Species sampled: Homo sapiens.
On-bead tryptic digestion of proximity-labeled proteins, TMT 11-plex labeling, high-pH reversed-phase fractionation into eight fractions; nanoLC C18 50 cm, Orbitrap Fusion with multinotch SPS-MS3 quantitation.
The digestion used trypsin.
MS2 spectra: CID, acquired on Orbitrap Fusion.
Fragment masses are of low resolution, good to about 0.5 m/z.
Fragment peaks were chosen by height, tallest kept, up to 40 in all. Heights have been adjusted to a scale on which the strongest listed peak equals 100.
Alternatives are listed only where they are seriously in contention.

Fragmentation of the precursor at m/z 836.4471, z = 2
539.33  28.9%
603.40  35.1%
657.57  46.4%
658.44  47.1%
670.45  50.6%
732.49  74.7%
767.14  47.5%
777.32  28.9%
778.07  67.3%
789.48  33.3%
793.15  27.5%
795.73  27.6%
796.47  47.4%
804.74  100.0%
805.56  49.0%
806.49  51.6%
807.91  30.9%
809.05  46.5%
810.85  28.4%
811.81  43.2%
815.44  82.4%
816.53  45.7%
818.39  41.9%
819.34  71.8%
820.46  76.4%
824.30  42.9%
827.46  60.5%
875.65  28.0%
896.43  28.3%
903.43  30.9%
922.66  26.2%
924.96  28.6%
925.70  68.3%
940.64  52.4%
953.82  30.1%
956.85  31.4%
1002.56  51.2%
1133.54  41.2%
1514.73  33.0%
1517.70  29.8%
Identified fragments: 539.33 y2 +YK(tmt) | 670.45 y3 +M | 940.64 y6 +GNV | 603.40 b3 +(tmt)-LME | 732.49 b4 +E | 789.48 b5 +G | 903.43 b6 +N | 1002.56 b7 +V | 1133.54 b8 +M | 922.66 y6-H2O | 827.46 precursor-H2O++
Assignment: (tmt)-LMEEGNVMYK(tmt) (prob. 99%)
Mods: a TMT 6/10/11-plex tag on the N-terminus and a TMT 6/10/11-plex tag on K10 | Molecular formula: C68[13C]8H124N14[15N]2O21S2 | Calculated monoisotopic mass: 1670.8777 Da | Intensity explained: 27% | Backbone bonds with an ion: 6 of 9 | Protein match: Protein TANC1 (TANC1, Q9C0D5) | Location: 1292-1301 | Taxon: Homo sapiens